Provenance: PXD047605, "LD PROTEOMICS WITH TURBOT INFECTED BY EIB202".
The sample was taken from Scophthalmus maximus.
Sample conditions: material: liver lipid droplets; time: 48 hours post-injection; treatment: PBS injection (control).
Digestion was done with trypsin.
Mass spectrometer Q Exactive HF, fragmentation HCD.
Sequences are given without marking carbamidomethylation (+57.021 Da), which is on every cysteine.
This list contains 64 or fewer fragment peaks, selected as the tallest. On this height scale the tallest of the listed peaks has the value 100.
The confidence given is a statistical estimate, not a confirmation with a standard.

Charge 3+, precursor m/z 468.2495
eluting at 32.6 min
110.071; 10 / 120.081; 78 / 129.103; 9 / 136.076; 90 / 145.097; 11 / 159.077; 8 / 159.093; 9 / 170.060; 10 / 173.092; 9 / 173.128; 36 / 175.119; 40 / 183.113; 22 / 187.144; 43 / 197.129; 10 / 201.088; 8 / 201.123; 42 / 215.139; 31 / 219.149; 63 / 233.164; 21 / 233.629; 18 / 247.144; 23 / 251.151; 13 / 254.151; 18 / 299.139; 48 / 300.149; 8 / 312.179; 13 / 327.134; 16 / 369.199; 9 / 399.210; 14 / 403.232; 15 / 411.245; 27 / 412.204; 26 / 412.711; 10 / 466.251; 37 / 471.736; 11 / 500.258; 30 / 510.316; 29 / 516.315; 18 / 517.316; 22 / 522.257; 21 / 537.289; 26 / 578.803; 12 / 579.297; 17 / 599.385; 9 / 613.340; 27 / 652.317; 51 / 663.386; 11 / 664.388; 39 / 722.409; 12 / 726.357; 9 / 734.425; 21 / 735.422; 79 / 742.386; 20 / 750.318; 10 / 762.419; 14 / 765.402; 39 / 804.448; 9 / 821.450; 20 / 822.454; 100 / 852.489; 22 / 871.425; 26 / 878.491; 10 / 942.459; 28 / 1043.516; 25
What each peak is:
ion	m/z
y1	175.12
y2	312.18
y3	399.21
y4	500.26
y5	613.34
y6	742.39
y7	871.43
y8	942.46
y8(2+)	471.74
y9	1043.52
y9(2+)	522.26
y10(2+)	578.80
b2	247.14
a2	219.15
H immonium	110.07
F immonium	120.08
Peptide call: VFLTAEELTSHR (very strong)
Mods: none
Chemical formula: C62H99N17O20
Monoisotopic mass: 1401.7252 Da
Share of listed intensity explained: 27%
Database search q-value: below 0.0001
Residues whose order the peaks leave open: V1-F2
Looks chimeric with: YYVTIIDAPGHR, charge 3, m/z 468.91; its peaks: b2 327.13, y3 369.20, y4 466.25, y5 537.29, y6 652.32, y7 765.40, y8 878.49